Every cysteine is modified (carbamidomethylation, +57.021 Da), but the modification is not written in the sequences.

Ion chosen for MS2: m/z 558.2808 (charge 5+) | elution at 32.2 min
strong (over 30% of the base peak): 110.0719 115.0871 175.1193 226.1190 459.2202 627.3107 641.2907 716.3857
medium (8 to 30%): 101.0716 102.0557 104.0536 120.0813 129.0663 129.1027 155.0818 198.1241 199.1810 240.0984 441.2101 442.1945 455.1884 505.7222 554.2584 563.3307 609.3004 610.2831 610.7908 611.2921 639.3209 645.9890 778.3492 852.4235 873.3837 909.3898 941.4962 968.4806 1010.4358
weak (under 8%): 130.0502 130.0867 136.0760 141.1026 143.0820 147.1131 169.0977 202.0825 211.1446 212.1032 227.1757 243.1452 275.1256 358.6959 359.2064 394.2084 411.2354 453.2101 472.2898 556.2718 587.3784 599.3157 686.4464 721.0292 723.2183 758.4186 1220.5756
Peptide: KNSEPAPQPHRPLDPLTMHSTYDR, 99%
Mods: none
Monoisotopic mass: 2786.3558 Da
Share of listed intensity explained: 71%
Bond coverage: 13 of 23
Neutral mass: 2786.368 Da
Residues the ladder does not order: K1-N2, S3-E4, P7-Q8, P9-D14, P15-L16, Y22-D23
Ions assigned:
b6: 627.3107
imm(H): 110.0719
b4: 459.2202
b2-NH3: 226.1190
internal-PHRPLD: 716.3857
y5: 641.2907
y1: 175.1193
y10 2+ 13C: 611.2921
y10 2+: 610.7908
y6: 778.3492
b6-H2O: 609.3004
y7: 909.3898
y16 3+: 645.9890
imm(Q): 101.0716
y16 2+: 968.4806
b4-NH3: 442.1945
imm(M): 104.0536
y8 2+: 505.7222
b8: 852.4235
y4: 554.2584
y8: 1010.4358
imm(E): 102.0557
b4-H2O: 441.2101
b6-NH3: 610.2831
b5: 556.2718
internal-PA: 169.0977
y10: 1220.5756
a6: 599.3157
imm(Y): 136.0760
internal-PAPQ: 394.2084
b2: 243.1452
internal-PL: 211.1446
internal-PA-CO: 141.1026
y18 3+: 721.0292
y3: 453.2101
internal-NS: 202.0825

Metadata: Sample: Homo sapiens. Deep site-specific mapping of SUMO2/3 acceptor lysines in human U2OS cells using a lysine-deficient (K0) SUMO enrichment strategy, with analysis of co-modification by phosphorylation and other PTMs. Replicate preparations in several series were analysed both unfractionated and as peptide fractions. Sample conditions: strain: U2OS; material: cells; method: Q Exactive HF; fraction: F2. Proteolysis: trypsin. Acquired with HCD fragmentation.